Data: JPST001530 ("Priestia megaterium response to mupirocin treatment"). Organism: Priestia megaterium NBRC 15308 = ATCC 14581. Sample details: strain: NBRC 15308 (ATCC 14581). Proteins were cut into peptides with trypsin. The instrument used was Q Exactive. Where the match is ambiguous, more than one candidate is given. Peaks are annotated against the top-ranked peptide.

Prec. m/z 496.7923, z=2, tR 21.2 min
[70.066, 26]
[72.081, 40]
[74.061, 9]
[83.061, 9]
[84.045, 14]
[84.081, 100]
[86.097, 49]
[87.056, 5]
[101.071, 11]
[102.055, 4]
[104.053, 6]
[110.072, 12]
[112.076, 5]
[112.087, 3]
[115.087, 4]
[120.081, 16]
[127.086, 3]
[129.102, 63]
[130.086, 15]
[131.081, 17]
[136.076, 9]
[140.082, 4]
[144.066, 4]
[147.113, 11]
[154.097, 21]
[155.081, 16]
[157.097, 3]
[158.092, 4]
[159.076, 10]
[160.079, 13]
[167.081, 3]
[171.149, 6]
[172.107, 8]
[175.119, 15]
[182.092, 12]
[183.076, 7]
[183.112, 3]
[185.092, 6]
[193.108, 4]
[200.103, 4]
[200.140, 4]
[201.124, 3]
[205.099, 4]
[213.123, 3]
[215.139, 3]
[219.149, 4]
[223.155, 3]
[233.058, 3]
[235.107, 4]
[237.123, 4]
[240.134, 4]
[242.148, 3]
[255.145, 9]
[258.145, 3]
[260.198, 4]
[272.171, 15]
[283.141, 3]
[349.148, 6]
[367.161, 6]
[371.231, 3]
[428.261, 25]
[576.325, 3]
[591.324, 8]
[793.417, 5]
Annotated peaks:
84.045: imm. E-H2O
84.081: imm. K-NH3
86.097: imm. L/I
101.071: imm. Q
102.055: imm. E
129.102: y1-H2O
130.086: y1-NH3
136.076: imm. Y
147.113: y1
240.134: b2-H2O
258.145: b2
260.198: y2
371.231: y3-NH3
Candidate sequences: {"KEAYLQIK": "90%"}
Formula: C46H77N11O13
Source protein: DUF2628 domain-containing protein (BG04_193, A0A0B6AUC1)
Position in protein: 125-132
Species: Priestia megaterium
Measured neutral mass: 991.570 Da